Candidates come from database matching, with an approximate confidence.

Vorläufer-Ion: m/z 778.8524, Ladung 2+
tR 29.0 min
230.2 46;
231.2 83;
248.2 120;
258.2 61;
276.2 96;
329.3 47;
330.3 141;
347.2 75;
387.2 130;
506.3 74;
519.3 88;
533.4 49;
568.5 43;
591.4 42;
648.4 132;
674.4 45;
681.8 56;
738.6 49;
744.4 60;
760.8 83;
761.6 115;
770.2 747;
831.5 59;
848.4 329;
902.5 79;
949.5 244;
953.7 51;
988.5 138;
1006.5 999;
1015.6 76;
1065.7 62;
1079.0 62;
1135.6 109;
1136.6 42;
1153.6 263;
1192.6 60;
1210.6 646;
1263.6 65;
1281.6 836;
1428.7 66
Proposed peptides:
1. QFAGFGTAEETNER (confidence 99%)
Formula: C66H97N19O25
Monoisotopic mass: 1555.6903 Da
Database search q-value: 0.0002
Measured neutral mass: 1555.690 Da
Residues the ladder does not order: A8-E9, T11-R14
Peaks accounted for:
m/z 248.2: a2
m/z 258.2: b2-H2O
m/z 276.2: b2
m/z 329.3: b3-H2O
m/z 330.3: b3-NH3
m/z 347.2: b3
m/z 387.2: b4-NH3
m/z 519.3: y4
m/z 533.4: b5-H2O
m/z 591.4: b6-NH3
m/z 648.4: y5
m/z 770.2: prec-H2O++
m/z 831.5: y7-NH3
m/z 848.4: y7
m/z 949.5: y8
m/z 988.5: y9-H2O
m/z 1006.5: y9
m/z 1135.6: y10-H2O
m/z 1153.6: y10
m/z 1192.6: y11-H2O
m/z 1210.6: y11
m/z 1263.6: y12-H2O
m/z 1281.6: y12
m/z 1428.7: y13

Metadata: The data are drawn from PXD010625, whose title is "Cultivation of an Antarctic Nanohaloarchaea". The sample: run type: fraction series; organism: Candidatus Nanohaloarchaeum antarcticus with Halorubrum lacusprofundi (enrichment co-culture); material: cells (whole cell protein extract); extract: SDS-PAGE gel slice, in-gel trypsin digest; fraction: gel slice 52-95 kDa. Digestion was done with trypsin. MS/MS acquired on Orbitrap Fusion Lumos. Fragment m/z values are accurate only to about 0.5.